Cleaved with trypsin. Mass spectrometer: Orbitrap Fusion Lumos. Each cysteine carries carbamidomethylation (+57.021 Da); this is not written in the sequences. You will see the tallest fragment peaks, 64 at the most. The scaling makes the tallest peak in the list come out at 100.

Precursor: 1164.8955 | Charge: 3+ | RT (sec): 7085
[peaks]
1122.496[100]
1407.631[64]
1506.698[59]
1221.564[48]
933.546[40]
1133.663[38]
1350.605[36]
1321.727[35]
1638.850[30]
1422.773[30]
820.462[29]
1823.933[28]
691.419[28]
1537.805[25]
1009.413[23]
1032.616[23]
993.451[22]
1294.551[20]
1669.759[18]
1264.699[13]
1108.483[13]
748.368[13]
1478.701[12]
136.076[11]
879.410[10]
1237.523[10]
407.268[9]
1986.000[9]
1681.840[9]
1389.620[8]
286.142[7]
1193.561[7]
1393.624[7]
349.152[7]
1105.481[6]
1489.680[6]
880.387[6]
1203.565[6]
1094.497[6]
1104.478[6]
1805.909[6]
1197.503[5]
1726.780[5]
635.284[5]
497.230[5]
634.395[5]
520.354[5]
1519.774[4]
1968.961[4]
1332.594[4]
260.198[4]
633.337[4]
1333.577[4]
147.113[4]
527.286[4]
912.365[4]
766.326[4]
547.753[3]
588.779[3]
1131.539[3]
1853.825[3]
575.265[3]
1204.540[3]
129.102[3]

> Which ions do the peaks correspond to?
y1+ +K 147.113; y2+ +L 260.198; y3+ +F 407.268; y4+ +L 520.354; y5+ +N 634.395; y6+ +G 691.419; y7+ +E 820.462; y8+ +I 933.546; y9+ +V 1032.616; y10+ +T 1133.663; y11+ +M 1264.699; y12+ +G 1321.727; y13+ +T 1422.773; y14+ +D 1537.805; y15+ +T 1638.850; y17+ +GQ 1823.933; b6+ 633.337; b7+ +D 748.368; b8+ +M 879.410; b9+ +N 993.451; b9++ 497.230; b10+ +E 1122.496; b11+ +V 1221.564; b12+ +E 1350.605; b13+ +G 1407.631; b14+ +V 1506.698; b15+ +Y 1669.759; b16+ +G 1726.780; y1-H2O+ 129.102; y17-H2O+ 1805.909; b10-H2O+ 1104.478; b11-H2O+ 1203.565; b11-NH3+ 1204.540; b12-H2O+ 1332.594; b12-NH3+ 1333.577; b13-H2O+ 1389.620; b14-NH3+ 1489.680; a10+ 1094.497; a11+ 1193.561; a14+ 1478.701; internal-VEG 286.142; internal-YGQ 349.152; internal-PVHDAD 635.284; imm Y 136.076; b10-H2O+ isotope 1105.481

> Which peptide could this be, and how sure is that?
1) IPVHDADMNEVEGVYGQTDTGMTVIEGNLFLK: 99%

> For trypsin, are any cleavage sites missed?
The peptide contains none.

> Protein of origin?
Glycerate kinase (BN1321_170076, A0A0U1MHE2), residues 63 to 94 (shared; other genes: 6).

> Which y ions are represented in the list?
y1, y2, y3, y4, y5, y6, y7, y8, y9, y10, y11, y12, y13, y14, y15 and y17.

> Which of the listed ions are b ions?
b6, b7, b8, b9, b10, b11, b12, b13, b14, b15 and b16.